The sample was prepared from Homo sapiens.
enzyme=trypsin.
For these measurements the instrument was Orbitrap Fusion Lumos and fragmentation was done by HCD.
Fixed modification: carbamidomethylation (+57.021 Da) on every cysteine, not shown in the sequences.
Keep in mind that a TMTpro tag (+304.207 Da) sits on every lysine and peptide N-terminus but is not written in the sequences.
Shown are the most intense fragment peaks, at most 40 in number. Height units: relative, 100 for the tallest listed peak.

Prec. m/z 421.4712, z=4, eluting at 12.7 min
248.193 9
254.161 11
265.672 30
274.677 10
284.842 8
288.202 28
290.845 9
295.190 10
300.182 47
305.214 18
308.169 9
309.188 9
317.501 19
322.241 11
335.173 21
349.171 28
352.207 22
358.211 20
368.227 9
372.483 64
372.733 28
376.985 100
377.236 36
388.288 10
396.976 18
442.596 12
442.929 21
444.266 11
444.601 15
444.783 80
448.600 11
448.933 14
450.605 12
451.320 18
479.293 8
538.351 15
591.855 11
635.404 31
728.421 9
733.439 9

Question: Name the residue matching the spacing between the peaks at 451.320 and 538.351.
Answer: Taking the difference yields 87.031, in agreement with serine (S), residue mass 87.032.

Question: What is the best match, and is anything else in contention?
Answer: S(ph)RS(ph)PRPSK [99%]

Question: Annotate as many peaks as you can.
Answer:
* 265.672 = b2-H3PO4 2+
* 305.214 = intact tag
* 349.171 = b3-H3PO4 2+
* 396.976 = precursor-H3PO4 4+
* 444.783 = y5 2+
* 451.320 = y1
* 479.293 = y6-H3PO4 2+
* 538.351 = y2
* 635.404 = y3

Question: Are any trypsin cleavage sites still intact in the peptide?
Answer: 1, after R2.